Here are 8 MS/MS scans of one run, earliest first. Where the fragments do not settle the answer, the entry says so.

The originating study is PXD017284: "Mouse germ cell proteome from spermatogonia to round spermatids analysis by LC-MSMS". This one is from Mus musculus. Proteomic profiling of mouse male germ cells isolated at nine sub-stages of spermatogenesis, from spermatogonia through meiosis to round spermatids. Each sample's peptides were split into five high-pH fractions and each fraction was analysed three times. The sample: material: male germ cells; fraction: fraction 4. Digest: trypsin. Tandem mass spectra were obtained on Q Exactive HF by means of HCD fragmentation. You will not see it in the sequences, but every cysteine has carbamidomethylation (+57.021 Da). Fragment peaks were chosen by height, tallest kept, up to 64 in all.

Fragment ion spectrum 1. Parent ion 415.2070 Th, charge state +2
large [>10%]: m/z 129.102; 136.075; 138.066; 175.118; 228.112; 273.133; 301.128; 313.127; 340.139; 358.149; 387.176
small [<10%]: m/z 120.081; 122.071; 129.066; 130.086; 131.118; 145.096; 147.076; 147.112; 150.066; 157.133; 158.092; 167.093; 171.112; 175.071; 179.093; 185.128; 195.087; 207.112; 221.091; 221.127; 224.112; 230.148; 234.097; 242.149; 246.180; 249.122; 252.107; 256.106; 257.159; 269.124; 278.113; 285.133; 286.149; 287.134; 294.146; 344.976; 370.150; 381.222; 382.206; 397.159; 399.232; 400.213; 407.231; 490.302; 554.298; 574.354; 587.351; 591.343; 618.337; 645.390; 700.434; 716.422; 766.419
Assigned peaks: 147.11 y1+, 294.15 y2+, 407.23 y3+, 554.30 y4+, 175.07 b2+, 129.10 y1-H2O+, 130.09 y1-NH3+, 230.15 y2-CH4SO+, 490.30 y4-CH4SO+, 591.34 y5-CH4SO+, 147.08 a2+, 120.08 Imm-F
Likeliest peptide: SSTFLM(+15.99)K (0.90)
Mass error: -6.9 ppm

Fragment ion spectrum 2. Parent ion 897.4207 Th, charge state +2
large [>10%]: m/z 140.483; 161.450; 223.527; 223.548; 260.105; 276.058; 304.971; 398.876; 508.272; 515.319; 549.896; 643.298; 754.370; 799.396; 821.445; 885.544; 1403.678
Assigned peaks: 754.37 y7+, 1403.68 y14+, 260.11 b2+
Likeliest peptide: MQMPSSAGLHPTGHQSK (0.60)

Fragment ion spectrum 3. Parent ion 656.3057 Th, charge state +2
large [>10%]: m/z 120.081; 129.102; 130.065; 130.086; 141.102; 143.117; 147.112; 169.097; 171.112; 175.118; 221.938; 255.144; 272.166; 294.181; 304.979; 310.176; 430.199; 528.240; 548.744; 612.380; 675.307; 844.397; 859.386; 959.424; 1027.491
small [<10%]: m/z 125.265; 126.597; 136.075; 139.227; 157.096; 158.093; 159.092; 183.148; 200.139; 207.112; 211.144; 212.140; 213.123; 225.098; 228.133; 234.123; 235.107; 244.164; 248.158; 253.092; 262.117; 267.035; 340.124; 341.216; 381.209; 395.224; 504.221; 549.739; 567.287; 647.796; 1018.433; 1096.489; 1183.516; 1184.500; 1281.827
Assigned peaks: 147.11 y1+, 294.18 y2+, 381.21 y3+, 567.29 y4+, 844.40 y6+, 959.42 y7+, 1096.49 y8+, 548.74 y8++, 1183.52 y9+, 1018.43 b8+, 129.10 y1-H2O+, 130.09 y1-NH3+, 647.80 p-NH3++, 340.12 internal SHD, 120.08 Imm-F, 136.08 Imm-Y, 159.09 Imm-W
Likeliest peptide: KSHDYNWSFK (0.99)
Mass error: -5.7 ppm

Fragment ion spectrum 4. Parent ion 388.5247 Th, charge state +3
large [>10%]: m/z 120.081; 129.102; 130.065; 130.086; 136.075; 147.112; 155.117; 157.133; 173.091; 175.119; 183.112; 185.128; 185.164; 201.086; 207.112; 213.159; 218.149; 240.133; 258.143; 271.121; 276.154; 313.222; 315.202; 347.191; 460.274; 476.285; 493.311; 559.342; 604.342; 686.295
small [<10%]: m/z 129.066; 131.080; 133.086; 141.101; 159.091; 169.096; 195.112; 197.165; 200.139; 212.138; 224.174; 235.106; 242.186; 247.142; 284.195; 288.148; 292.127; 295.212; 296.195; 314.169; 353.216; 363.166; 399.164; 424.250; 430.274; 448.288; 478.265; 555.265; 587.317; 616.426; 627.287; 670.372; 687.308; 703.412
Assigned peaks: 147.11 y1+, 218.15 y2+, 315.20 y3+, 478.27 y4+, 288.15 b2+, 129.10 y1-H2O+, 130.09 y1-NH3+, 200.14 y2-H2O+, 271.12 b2-NH3+, 399.16 internal PWD, 555.27 internal RPWD, 136.08 Imm-Y, 159.09 Imm-W
Likeliest peptide: MRPWDYPAK (0.99)
Mass error: -6.1 ppm
Probable co-eluting peptide: KLAYQVLAEK (3+), giving 242.19 b2+, 276.15 y2+, 313.22 b3+, 347.19 y3+, 460.27 y4+, 476.29 b4+, 559.34 y5+, 604.34 b5+, 703.41 b6+

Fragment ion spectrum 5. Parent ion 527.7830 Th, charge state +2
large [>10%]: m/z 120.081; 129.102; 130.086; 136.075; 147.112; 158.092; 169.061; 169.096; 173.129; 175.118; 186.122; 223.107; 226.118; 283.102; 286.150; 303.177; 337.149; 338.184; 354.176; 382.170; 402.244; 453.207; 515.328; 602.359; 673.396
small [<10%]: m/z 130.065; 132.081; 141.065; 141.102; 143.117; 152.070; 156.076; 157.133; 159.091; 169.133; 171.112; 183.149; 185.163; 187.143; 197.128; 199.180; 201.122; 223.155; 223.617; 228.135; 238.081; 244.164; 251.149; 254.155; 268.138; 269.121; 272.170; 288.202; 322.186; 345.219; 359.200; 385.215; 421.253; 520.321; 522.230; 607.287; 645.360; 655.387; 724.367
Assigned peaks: 175.12 y1+, 303.18 y2+, 402.24 y3+, 515.33 y4+, 602.36 y5+, 673.40 y6+, 169.06 b2+, 283.10 b3+, 382.17 b4+, 453.21 b5+, 158.09 y1-NH3+, 286.15 y2-NH3+, 385.22 y3-NH3+, 655.39 y6-H2O+, 522.23 b6-H2O+, 141.07 a2+, 354.18 a4+, 143.12 internal VA-CO, 171.11 internal VA, 173.13 internal SL-CO, 201.12 internal SL, 228.14 internal VQ
Likeliest peptide: (-17.03)-QGNVASLVQR (0.99)
Mass error: -5.0 ppm

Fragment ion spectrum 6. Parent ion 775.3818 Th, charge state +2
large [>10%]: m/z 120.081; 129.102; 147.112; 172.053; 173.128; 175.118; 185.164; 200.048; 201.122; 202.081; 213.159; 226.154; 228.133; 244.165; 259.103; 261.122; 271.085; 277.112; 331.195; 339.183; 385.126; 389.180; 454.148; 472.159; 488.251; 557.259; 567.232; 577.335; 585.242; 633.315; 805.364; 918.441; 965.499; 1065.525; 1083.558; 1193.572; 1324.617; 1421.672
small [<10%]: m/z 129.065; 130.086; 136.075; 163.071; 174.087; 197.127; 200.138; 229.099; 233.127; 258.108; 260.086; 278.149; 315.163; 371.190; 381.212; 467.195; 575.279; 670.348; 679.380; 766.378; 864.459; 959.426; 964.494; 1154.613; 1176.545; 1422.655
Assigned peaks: 147.11 y1+, 244.17 y2+, 331.20 y3+, 1083.56 y9+, 202.08 b2+, 467.20 b4+, 959.43 b8+, 129.10 y1-H2O+, 130.09 y1-NH3+, 226.15 y2-H2O+, 174.09 a2+, 766.38 p-H2O++, 120.08 Imm-F, 136.08 Imm-Y
Likeliest peptide: NSQHYTLDFLSPK (0.90)
Mass error: -5.3 ppm

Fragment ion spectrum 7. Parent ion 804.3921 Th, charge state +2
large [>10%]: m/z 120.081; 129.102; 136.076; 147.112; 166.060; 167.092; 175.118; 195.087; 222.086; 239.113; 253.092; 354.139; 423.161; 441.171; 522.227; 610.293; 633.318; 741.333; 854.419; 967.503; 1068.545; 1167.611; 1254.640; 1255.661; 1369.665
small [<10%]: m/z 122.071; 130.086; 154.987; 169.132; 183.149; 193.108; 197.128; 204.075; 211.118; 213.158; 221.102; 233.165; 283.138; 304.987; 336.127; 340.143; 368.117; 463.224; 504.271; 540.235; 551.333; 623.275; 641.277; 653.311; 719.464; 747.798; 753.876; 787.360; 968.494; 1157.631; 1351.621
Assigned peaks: 175.12 y1+, 463.22 y4+, 610.29 y5+, 741.33 y6+, 854.42 y7+, 967.50 y8+, 1068.55 y9+, 1167.61 y10+, 1254.64 y11+, 1369.67 y12+, 753.88 y13++, 239.11 b2+, 354.14 b3+, 441.17 b4+, 540.24 b5+, 641.28 b6+, 221.10 b2-H2O+, 336.13 b3-H2O+, 423.16 b4-H2O+, 522.23 b5-H2O+, 623.28 b6-H2O+, 211.12 a2+, 253.09 internal HD, 120.08 Imm-F
Likeliest peptide: THDSVTILMFNSSR (0.99)
Mass error: -4.8 ppm

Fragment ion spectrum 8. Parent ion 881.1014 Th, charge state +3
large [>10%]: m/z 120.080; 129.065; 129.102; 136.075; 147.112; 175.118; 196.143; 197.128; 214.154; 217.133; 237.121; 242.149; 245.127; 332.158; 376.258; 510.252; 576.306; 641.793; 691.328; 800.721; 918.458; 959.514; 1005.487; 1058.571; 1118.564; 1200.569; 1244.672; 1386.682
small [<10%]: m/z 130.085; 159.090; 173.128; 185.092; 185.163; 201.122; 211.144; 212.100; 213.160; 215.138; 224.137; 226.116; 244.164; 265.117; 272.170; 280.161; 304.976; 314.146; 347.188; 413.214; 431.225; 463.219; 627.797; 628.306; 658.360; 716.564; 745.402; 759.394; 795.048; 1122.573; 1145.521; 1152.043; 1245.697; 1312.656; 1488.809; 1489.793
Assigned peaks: 175.12 y1+, 463.22 y4+, 576.31 y5+, 691.33 y6+, 918.46 y8+, 1005.49 y9+, 1118.56 y10+, 628.31 y11++, 1312.66 y12+, 1152.04 y22++, 1200.57 y23++, 800.72 y23+++, 242.15 b2+, 1386.68 b14+, 245.13 y2-NH3+, 332.16 y3-NH3+, 224.14 b2-H2O+, 214.15 a2+, 510.25 internal PPTVD, 136.08 Imm-Y
Likeliest peptide: QIPPTVDGMLGGYGHISNIDLNSSR (0.90)
Mass error: -5.4 ppm